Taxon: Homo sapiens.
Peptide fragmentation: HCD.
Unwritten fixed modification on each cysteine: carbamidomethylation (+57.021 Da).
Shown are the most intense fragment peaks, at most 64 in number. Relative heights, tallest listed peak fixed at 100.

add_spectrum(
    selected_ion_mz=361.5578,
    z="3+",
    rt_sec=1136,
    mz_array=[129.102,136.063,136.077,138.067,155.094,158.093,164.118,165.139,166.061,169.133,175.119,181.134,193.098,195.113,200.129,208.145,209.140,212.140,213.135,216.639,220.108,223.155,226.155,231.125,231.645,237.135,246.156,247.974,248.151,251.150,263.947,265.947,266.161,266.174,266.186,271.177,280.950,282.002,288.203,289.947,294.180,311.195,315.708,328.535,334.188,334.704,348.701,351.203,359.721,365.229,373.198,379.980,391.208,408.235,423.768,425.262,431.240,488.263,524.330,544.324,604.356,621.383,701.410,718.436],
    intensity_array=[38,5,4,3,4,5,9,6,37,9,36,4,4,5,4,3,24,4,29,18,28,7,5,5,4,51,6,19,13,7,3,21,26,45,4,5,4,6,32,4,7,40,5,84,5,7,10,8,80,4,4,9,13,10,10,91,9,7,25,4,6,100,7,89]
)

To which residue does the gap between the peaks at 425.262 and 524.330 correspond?
That is a gap of 99.068, so it matches valine (V) (residue mass 99.068).

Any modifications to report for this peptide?
None.

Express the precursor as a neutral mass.
Computed: 1081.652 Da. Method: (m/z − 1.00728) × 3.

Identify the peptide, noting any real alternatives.
VHKPPVHIR 99%

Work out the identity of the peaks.
- y5, 621.383
- y3, 425.262
- y6, 718.436
- y8^3, 328.535
- y6^2, 359.721
- b2, 237.135
- y5^2, 311.195
- y1, 175.119
- y2, 288.203
- y3^2, 213.135
- int(HK), 266.161
- y4, 524.330
- a2, 209.140
- y3-17, 408.235
- y7^2, 423.768
- int(PPVH), 431.240
- y6-17, 701.410
- int(PPV), 294.180
- int(HI-28), 223.155
- int(HI), 251.150
- y5-17, 604.356
- y2-17, 271.177
- int(PVH), 334.188
- int(PP), 195.113
- int(KP), 226.155
- y1-17, 158.093
- b4^2, 231.645
- int(PPVHI), 544.324
- b3, 365.229